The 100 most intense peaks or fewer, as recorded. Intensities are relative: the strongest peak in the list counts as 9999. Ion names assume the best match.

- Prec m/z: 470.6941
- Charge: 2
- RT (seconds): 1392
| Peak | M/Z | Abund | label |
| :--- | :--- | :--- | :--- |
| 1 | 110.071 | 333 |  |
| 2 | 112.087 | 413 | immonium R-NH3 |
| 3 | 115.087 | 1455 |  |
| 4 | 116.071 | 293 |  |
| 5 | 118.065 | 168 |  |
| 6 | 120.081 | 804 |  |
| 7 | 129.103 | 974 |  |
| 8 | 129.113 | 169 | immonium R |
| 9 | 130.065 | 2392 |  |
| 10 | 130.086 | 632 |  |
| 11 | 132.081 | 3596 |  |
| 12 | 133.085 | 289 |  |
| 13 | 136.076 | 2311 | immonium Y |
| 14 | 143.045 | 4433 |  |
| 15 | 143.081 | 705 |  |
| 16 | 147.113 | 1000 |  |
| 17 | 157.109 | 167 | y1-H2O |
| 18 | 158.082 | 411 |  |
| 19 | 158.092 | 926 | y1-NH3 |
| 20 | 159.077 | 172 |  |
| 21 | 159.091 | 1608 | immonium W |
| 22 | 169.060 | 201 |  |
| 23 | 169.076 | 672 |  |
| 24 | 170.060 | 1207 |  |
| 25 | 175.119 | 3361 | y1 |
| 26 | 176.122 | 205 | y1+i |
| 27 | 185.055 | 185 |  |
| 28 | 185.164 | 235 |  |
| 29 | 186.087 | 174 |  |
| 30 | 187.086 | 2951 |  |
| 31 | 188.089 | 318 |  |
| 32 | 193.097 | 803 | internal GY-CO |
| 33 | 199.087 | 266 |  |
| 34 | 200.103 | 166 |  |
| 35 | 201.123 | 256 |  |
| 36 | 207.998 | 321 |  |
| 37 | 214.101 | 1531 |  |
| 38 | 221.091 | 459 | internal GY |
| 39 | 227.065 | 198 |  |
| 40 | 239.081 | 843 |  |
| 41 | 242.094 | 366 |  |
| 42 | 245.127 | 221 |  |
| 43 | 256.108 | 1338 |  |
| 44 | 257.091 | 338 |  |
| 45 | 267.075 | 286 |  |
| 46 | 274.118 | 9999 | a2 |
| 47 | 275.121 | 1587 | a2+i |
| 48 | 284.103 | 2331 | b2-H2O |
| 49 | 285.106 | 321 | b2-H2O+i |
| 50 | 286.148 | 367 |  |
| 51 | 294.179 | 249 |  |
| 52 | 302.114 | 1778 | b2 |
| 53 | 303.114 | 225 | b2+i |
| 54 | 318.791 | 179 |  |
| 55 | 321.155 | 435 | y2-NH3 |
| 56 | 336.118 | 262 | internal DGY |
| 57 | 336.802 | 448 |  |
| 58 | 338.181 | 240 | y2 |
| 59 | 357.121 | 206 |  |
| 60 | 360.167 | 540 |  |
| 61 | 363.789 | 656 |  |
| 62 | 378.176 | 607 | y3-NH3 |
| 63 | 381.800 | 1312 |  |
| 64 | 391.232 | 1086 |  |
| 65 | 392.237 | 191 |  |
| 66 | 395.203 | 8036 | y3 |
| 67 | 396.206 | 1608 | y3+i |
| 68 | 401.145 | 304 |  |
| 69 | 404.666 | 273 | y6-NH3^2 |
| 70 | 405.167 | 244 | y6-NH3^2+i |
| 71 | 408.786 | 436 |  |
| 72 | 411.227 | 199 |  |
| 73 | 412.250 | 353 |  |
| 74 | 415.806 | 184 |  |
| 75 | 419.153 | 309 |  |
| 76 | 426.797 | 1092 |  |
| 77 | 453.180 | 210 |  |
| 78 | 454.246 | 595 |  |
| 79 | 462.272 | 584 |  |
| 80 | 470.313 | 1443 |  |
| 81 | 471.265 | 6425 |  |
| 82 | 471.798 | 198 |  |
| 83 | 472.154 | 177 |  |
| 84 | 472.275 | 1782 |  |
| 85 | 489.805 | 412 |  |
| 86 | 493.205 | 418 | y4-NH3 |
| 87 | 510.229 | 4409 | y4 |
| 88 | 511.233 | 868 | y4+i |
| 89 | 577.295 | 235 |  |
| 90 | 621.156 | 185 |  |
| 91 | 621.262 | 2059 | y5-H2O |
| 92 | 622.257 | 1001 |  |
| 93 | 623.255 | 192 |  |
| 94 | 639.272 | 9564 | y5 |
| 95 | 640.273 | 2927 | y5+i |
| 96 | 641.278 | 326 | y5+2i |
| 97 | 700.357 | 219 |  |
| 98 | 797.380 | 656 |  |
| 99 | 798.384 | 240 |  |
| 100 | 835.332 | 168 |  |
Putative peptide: DWEDGYR
How sure: 0.99
Other contenders: n/a
Mods: none | Chemical formula: C41H53N11O15 | Calculated mass: 939.3723 Da | Share of listed intensity explained: 53% | Bond coverage: 5 of 6 | Precursor neutral mass: 939.374 Da | Order not fixed by the main ion series: D1-W2

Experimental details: The digestion used trypsin. The mass spectrometer used was Q Exactive, with HCD as the fragmentation method.